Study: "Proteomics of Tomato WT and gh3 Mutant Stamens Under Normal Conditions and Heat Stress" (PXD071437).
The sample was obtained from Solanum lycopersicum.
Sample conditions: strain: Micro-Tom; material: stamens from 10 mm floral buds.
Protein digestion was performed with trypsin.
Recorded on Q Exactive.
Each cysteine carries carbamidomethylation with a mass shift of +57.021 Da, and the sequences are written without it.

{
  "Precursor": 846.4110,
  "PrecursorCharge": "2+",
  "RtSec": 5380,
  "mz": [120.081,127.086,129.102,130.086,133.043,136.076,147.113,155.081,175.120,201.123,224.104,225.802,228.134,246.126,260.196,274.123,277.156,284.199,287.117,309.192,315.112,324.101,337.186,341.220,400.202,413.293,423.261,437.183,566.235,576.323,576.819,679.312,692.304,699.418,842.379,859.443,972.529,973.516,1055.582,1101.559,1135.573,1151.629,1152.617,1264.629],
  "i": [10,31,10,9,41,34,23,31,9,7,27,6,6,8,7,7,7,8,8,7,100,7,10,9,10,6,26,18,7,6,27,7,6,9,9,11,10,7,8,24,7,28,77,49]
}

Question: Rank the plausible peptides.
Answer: GPCIYEICYLYLK 0.99

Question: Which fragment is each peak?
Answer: b3 = 315.112; y9 = 1264.629; Imm-C(cam) = 133.043; Imm-Y = 136.076; b2 = 155.081; a2 = 127.086; y3 = 423.261; y8 = 1101.559; y1 = 147.113; internal CIY = 437.183; y6 = 859.443; y1-18 = 129.102; y7 = 972.529; y1-17 = 130.086; a3 = 287.117; internal CI-28 = 246.126; y2 = 260.196; internal CI = 274.123; internal IY = 277.156; internal CY = 324.101

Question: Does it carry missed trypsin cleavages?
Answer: None were missed.